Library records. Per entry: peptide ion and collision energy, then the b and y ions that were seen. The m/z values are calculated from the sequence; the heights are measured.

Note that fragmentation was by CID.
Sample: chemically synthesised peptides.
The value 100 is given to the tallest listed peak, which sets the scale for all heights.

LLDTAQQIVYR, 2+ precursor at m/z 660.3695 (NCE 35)
(227.175 11.5)[b2] (338.182 68.8)[y2] (339.700 6.6)[y5²⁺] (342.202 18.0)[b3]
(403.730 3.3)[y6²⁺] (437.251 72.1)[y3] (439.248 3.3)[y7²⁺] (443.250 14.8)[b4]
(489.772 3.3)[y8²⁺] (514.287 32.8)[b5] (547.285 18.0)[y9²⁺] (550.335 37.7)[y4]
(603.828 11.5)[y10²⁺] (642.346 55.8)[b6] (678.393 47.5)[y5] (770.404 22.9)[b7]
(806.452 93.5)[y6] (877.489 39.4)[y7] (883.488 41.0)[b8] (978.537 41.0)[y8]
(982.557 47.5)[b9] (1093.564 100.0)[y9] (1145.620 22.9)[b10] (1206.648 1.6)[y10]

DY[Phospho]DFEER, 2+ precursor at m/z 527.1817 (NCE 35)
(175.119 8.0)[y1] (304.162 40.0)[y2] (359.064 55.0)[b2] (433.204 45.0)[y3]
(469.668 4.0)[y6²⁺] (474.091 48.0)[b3] (580.273 33.0)[y4] (621.159 13.0)[b4]
(695.299 100.0)[y5] (750.202 15.0)[b5] (879.244 6.0)[b6]

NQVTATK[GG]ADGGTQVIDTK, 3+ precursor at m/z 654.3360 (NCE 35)
(243.109 11.0)[b2] (248.160 6.0)[y2] (342.177 10.0)[b3] (363.187 5.0)[y3]
(443.225 3.0)[b4] (476.271 5.0)[y4] (514.262 1.0)[b5] (522.259 4.0)[b9²⁺]
(552.780 2.0)[y11²⁺] (575.340 5.0)[y5] (579.281 2.0)[b11²⁺] (615.310 3.0)[b6]
(629.805 2.0)[b12²⁺] (673.849 5.0)[y12²⁺] (693.834 2.0)[b13²⁺] (703.398 3.0)[y6]
(724.373 13.0)[y13²⁺] (743.368 3.0)[b14²⁺] (759.892 9.0)[y14²⁺] (799.910 2.0)[b15²⁺]
(804.446 2.0)[y7] (810.415 62.0)[y15²⁺] (857.448 7.0)[b7] (859.950 100.0)[y16²⁺]
(918.489 6.0)[y9] (928.485 2.0)[b8] (1033.516 3.0)[y10] (1104.553 2.0)[y11]

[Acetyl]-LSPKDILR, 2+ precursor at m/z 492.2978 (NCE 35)
(175.119 6.0)[y1] (243.134 4.0)[b2] (288.203 2.0)[y2] (322.708 10.0)[y5²⁺]
(371.235 96.0)[y6²⁺] (401.287 26.0)[y3] (414.751 100.0)[y7²⁺] (516.314 23.0)[y4]
(583.309 15.0)[b5] (644.409 9.0)[y5] (696.393 2.0)[b6] (741.462 29.0)[y6]
(809.477 1.0)[b7] (828.494 7.0)[y7]

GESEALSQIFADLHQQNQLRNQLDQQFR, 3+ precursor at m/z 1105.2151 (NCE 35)
(474.183 1.0)[b5] (524.762 1.0)[y8²⁺] (578.305 28.0)[y4] (587.267 3.0)[b6]
(602.813 2.0)[y9²⁺] (659.355 2.0)[y10²⁺] (674.299 3.0)[b7] (693.331 2.0)[y5]
(780.406 5.0)[y12²⁺] (802.358 4.0)[b8] (806.416 2.0)[y6] (844.435 14.0)[y13²⁺]
(908.464 17.0)[y14²⁺] (915.442 7.0)[b9] (934.474 2.0)[y7] (976.994 29.0)[y15²⁺]
(1033.536 64.0)[y16²⁺] (1048.517 4.0)[y8] (1062.510 6.0)[b10] (1091.049 23.0)[y17²⁺]
(1126.568 30.0)[y18²⁺] (1133.547 3.0)[b11] (1190.586 2.0)[b21²⁺] (1200.102 94.0)[y19²⁺]
(1248.574 11.0)[b12] (1254.615 1.0)[b22²⁺] (1256.644 60.0)[y20²⁺] (1320.673 34.0)[y21²⁺]
(1361.658 3.0)[b13] (1364.189 100.0)[y22²⁺] (1368.670 33.0)[b24²⁺] (1420.731 28.0)[y23²⁺]
(1456.250 13.0)[y24²⁺] (1498.717 5.0)[b14] (1520.771 2.0)[y25²⁺] (1564.287 1.0)[y26²⁺]
(1570.263 2.0)[b27²⁺] (1626.776 5.0)[b15] (1754.834 2.0)[b16]

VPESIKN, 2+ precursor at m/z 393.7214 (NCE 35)
(133.061 4.0)[y1] (197.128 5.0)[b2] (261.156 2.0)[y2] (326.171 3.0)[b3]
(344.187 100.0)[y6²⁺] (374.240 2.0)[y3] (461.272 5.0)[y4] (526.287 4.0)[b5]
(590.314 15.0)[y5] (654.382 8.0)[b6] (687.367 13.0)[y6]

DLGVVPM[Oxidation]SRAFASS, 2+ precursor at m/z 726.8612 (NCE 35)
(229.118 3.0)[b2] (264.119 1.0)[y3] (286.140 11.0)[b3] (385.208 25.0)[b4]
(411.187 3.0)[y4] (482.225 2.0)[y5] (484.277 32.0)[b5] (485.227 13.0)[y9²⁺]
(486.253 1.0)[b9²⁺] (521.771 3.0)[b10²⁺] (534.761 10.0)[y10²⁺] (581.329 8.0)[b6]
(584.295 2.0)[y11²⁺] (595.305 10.0)[b11²⁺] (612.806 11.0)[y12²⁺] (630.824 28.0)[b12²⁺]
(638.326 6.0)[y6] (669.348 4.0)[y13²⁺] (674.340 70.0)[b13²⁺] (815.397 1.0)[b8]
(872.393 2.0)[y8] (969.446 100.0)[y9] (971.498 5.0)[b9] (1042.535 6.0)[b10]
(1068.514 32.0)[y10] (1189.603 11.0)[b11] (1260.641 5.0)[b12]

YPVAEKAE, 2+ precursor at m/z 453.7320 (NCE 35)
(148.060 3.0)[y1] (219.098 3.0)[y2] (261.123 23.0)[b2] (323.674 9.0)[y6²⁺]
(347.193 3.0)[y3] (360.192 12.0)[b3] (372.200 100.0)[y7²⁺] (380.205 8.0)[b7²⁺]
(431.229 10.0)[b4] (476.235 10.0)[y4] (547.272 39.0)[y5] (560.271 2.0)[b5]
(646.341 58.0)[y6] (688.366 3.0)[b6] (743.393 11.0)[y7] (759.404 5.0)[b7]

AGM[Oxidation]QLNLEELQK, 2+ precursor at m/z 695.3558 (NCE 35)
(275.171 5.0)[y2] (276.101 7.0)[b3] (388.255 15.0)[y3] (404.160 7.0)[b4]
(437.237 1.0)[y7²⁺] (517.244 63.0)[b5] (557.809 3.0)[y9²⁺] (631.287 30.0)[b6]
(646.341 43.0)[y5] (659.837 5.0)[y11²⁺] (744.371 14.0)[b7] (759.425 30.0)[y6]
(873.468 100.0)[y7] (986.552 33.0)[y8] (1002.456 11.0)[b9] (1114.610 25.0)[y9]
(1115.540 21.0)[b10] (1243.599 20.0)[b11]

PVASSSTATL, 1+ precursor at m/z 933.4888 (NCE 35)
(268.166 7.0)[b3] (304.187 2.0)[y3] (355.198 11.0)[b4] (405.234 3.0)[y4]
(442.230 19.0)[b5] (492.266 6.0)[y5] (529.262 14.0)[b6] (579.298 7.0)[y6]
(630.309 23.0)[b7] (666.330 16.0)[y7] (701.346 76.0)[b8] (737.368 91.0)[y8]
(802.394 100.0)[b9] (836.436 7.0)[y9]

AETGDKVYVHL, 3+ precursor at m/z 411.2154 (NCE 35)
(201.087 17.0)[b2] (266.150 3.0)[y4²⁺] (302.135 2.0)[b3] (315.684 5.0)[y5²⁺]
(351.177 2.0)[b7²⁺] (359.156 1.0)[b4] (368.229 4.0)[y3] (379.732 2.0)[y6²⁺]
(437.245 2.0)[y7²⁺] (465.756 15.0)[y8²⁺] (474.183 1.0)[b5] (516.280 100.0)[y9²⁺]
(531.293 8.0)[y4] (550.772 3.0)[b10²⁺] (580.801 7.0)[y10²⁺]

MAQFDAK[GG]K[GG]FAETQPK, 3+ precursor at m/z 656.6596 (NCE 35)
(203.085 4.0)[b2] (244.166 8.0)[y2] (331.143 11.0)[b3] (372.224 2.0)[y3]
(473.272 14.0)[y4] (478.212 7.0)[b4] (531.783 23.0)[y8²⁺] (574.779 20.0)[b8²⁺]
(593.239 10.0)[b5] (602.314 20.0)[y5] (648.314 16.0)[b9²⁺] (664.276 2.0)[b6]
(673.352 33.0)[y6] (683.832 11.0)[b10²⁺] (688.370 17.0)[y10²⁺] (745.884 22.0)[y11²⁺]
(748.354 4.0)[b11²⁺] (819.418 100.0)[y12²⁺] (820.420 45.0)[y7] (862.907 9.0)[b13²⁺]
(883.447 30.0)[y13²⁺] (906.414 9.0)[b7] (911.433 2.0)[b14²⁺] (918.966 44.0)[y14²⁺]
(1062.558 4.0)[y8] (1148.552 1.0)[b8]